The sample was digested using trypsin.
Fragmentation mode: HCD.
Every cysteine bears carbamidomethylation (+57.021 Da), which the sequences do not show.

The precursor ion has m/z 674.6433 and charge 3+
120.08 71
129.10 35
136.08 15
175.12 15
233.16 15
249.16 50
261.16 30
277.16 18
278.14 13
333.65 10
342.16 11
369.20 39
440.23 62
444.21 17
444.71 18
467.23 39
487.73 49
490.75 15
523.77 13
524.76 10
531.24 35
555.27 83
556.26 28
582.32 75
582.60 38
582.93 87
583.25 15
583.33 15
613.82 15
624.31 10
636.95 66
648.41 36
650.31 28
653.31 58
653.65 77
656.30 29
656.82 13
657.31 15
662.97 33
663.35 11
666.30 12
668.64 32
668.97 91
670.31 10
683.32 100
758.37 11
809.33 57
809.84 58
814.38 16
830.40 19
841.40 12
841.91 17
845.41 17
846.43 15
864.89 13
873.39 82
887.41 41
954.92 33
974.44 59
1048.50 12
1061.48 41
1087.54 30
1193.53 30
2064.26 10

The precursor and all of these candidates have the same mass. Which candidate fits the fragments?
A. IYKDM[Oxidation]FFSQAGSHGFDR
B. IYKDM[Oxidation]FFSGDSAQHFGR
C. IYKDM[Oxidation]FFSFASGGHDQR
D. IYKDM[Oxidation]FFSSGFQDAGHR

Choice D, IYKDM[Oxidation]FFSSGFQDAGHR. Per candidate, the matched b and y ions number 11 for A, 11 for B, 13 for C and 20 for D.

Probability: 99%
Explained peaks: 175.12 (y1) | 369.20 (y3) | 440.23 (y4) | 555.27 (y5) | 278.14 (y5++) | 683.32 (y6) | 342.16 (y6++) | 830.40 (y7) | 887.41 (y8) | 444.21 (y8++) | 974.44 (y9) | 487.73 (y9++) | 1061.48 (y10) | 531.24 (y10++) | 809.33 (y14++) | 873.39 (y15++) | 582.60 (y15+++) | 954.92 (y16++) | 636.95 (y16+++) | 277.16 (b2) | 814.38 (b6) | 670.31 (b11++) | 666.30 (y6-NH3) | 333.65 (y6-NH3++) | 249.16 (a2) | 653.31 (precursor-CH4SO+++) | 668.64 (precursor-H2O+++) | 668.97 (precursor-NH3+++) | 120.08 (imm F) | 136.08 (imm Y) | 444.71 (y8++ iso1) | 653.65 (precursor-CH4SO+++ iso1)